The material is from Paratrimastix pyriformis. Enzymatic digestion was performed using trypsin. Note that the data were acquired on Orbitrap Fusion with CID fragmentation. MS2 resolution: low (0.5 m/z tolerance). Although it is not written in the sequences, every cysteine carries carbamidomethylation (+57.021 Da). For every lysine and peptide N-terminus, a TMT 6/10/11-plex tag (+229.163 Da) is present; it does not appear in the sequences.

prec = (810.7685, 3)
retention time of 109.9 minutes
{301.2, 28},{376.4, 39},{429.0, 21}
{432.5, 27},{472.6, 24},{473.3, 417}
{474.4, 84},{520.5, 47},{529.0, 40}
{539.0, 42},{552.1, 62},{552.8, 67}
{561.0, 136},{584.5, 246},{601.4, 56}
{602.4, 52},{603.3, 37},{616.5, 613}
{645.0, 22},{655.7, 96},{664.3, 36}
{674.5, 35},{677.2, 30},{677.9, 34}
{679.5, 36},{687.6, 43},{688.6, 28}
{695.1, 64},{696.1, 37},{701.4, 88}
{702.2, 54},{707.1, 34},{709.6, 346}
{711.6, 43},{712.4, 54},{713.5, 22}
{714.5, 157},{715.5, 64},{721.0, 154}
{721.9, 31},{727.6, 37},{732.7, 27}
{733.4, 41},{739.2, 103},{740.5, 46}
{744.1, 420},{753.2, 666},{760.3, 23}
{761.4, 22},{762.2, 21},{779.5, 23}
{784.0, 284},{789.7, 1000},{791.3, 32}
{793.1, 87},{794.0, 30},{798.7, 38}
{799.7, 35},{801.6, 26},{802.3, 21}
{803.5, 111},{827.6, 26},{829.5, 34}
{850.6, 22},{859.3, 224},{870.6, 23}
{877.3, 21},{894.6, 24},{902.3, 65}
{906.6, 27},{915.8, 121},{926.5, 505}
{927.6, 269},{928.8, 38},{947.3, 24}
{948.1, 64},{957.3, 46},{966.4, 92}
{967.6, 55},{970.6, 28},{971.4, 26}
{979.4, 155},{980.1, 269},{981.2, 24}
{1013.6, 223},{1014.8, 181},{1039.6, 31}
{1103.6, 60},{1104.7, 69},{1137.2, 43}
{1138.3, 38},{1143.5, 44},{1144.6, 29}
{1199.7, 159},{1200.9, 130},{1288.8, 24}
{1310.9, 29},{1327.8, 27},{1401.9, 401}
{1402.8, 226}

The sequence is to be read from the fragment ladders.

The precursor's neutral mass is 2429.284 Da, given m/z 810.7685 and charge 3+.

Reading the y ions from the C-terminus, with water plus a proton (19.018) as the start:
y1 376.4: +357.4 = K(+229.16)
y2 473.3: +96.9 = P
y3 601.4: +128.1 = Q
y4 714.5: +113.1 = L/I
y5 829.5: +115.0 = D
y6 926.5: +97.0 = P
y7 1013.6: +87.1 = S
y8 1199.7: +186.1 = W
y9 1327.8: +128.1 = Q
What remains between the final y ion and the whole peptide (MH+)? 1102.5 = a gap of unknown composition

b ions in order from the N-terminus, measured from a proton (1.007):
b ion 674.5: +673.5 = a gap that fits K(+229.16) + S, after taking off the terminal +229.16 (order open)
b ion 803.5: +129.0 = E
b ion 966.4: +162.9 = Y
b ion 1103.6: +137.2 = H

Putting the steps together: [673.5]EYHQWSPDLQPK. This is not a full sequence. L = Leu or Ile.

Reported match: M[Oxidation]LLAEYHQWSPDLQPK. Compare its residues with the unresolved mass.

[TMT6plex]-M[Oxidation]LLA accounts for the 673.5 gap (calc. 673.404).
The whole peptide comes to 2429.282 Da, against 2429.284 measured.

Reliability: 99%
Peak annotations: 376.4 y1, 473.3 y2, 601.4 y3, 714.5 y4, 829.5 y5, 926.5 y6, 1013.6 y7, 1199.7 y8, 1327.8 y9, 674.5 b4, 803.5 b5, 966.4 b6, 1103.6 b7, 616.5 b8 2+, 709.6 b9 2+, 753.2 b10 2+, 801.6 b11 2+, 859.3 b12 2+, 915.8 b13 2+, 979.4 b14 2+, 744.1 b10-H2O 2+, 474.4 y2 isotope, 715.5 y4 isotope, 927.6 y6 isotope, 967.6 b6 isotope, 1014.8 y7 isotope, 1200.9 y8 isotope